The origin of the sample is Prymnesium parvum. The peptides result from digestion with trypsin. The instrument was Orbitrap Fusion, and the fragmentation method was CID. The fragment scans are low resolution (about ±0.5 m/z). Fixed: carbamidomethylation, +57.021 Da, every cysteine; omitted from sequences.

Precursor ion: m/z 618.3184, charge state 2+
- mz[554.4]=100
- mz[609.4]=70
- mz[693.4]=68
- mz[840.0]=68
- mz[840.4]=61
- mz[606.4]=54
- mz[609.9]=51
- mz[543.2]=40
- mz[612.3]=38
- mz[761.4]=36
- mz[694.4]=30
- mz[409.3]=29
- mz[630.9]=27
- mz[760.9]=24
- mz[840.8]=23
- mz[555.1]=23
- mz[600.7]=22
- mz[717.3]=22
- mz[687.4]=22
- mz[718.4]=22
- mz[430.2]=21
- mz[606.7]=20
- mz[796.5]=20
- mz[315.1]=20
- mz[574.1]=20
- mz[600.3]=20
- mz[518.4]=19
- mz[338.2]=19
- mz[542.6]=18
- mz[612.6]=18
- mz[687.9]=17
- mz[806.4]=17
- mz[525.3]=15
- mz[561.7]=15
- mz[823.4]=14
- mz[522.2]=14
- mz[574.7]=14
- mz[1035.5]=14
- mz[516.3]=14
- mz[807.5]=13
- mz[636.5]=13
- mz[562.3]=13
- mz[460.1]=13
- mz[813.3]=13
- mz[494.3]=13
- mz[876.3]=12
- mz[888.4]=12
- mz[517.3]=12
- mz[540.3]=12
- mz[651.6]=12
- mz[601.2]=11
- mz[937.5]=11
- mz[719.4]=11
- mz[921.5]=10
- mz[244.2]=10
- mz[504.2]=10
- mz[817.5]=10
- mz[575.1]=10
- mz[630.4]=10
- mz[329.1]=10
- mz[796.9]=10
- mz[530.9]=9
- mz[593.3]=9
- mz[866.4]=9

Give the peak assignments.
y2 +YR = 338.2, y3 +A = 409.3, y4 +L = 522.2, y5 +N = 636.5, y6 +G = 693.4, y7 +L = 806.4, y8 +D = 921.5, y9 +N = 1035.5, y9 2+ = 518.4, b3 +LSN = 315.1, b4 +D = 430.2, b5 +L = 543.2, b6 +G = 600.3, y4-H2O = 504.2, b5-H2O = 525.3, precursor-H2O 2+ = 609.4, y6 isotope = 694.4

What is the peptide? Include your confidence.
{"LSNDLGNLAYR": "high"}

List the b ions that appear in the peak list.
b3, b4, b5 and b6.

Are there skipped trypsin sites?
None.